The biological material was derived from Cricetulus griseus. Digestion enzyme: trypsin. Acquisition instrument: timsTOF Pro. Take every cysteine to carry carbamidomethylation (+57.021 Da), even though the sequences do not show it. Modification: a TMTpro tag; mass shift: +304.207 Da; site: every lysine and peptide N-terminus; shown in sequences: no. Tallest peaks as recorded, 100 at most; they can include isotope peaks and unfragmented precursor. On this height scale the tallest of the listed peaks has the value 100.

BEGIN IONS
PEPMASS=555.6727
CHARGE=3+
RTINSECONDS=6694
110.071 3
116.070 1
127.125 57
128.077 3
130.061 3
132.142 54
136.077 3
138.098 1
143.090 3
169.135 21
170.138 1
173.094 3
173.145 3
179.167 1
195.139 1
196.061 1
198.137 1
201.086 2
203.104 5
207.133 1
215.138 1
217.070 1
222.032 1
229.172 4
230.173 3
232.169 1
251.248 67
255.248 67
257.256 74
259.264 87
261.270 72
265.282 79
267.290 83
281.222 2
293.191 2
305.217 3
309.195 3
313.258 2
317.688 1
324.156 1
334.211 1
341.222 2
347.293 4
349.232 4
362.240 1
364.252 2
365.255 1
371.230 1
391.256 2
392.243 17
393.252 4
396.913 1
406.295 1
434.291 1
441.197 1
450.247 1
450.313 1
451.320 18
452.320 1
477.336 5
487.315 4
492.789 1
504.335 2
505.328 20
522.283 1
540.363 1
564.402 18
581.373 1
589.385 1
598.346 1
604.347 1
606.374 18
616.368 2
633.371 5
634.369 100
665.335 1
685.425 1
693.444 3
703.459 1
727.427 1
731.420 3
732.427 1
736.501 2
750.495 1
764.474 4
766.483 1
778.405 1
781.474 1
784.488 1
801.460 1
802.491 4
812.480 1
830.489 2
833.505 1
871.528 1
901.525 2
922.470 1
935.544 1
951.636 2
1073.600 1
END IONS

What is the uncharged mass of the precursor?
It comes to 1663.996 Da, via (m/z − 1.00728) × 3.

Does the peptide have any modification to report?
No modifications to list.

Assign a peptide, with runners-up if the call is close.
SLEPVAAELK [99%]

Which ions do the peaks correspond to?
634.369 b3, 127.125 reporter ion, 132.142 reporter ion, 505.328 b2, 606.374 a3, 564.402 y2, 451.320 y1, 392.243 b1, 477.336 a2, 487.315 b2-H2O, 802.491 a5, 764.474 y4, 693.444 y3, 731.420 b4, 364.252 a1, 830.489 b5, 901.525 b6, 812.480 b5-H2O, 732.427 b4 isotope, 452.320 y1 isotope, 434.291 y1-NH3

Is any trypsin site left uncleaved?
None present.

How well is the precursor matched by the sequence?
The computed m/z is 555.6741; the error is therefore -2.6 ppm.

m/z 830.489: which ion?
Peak m/z 830.489 -> b5: the first 5 residues (SLEPV), charge 1+.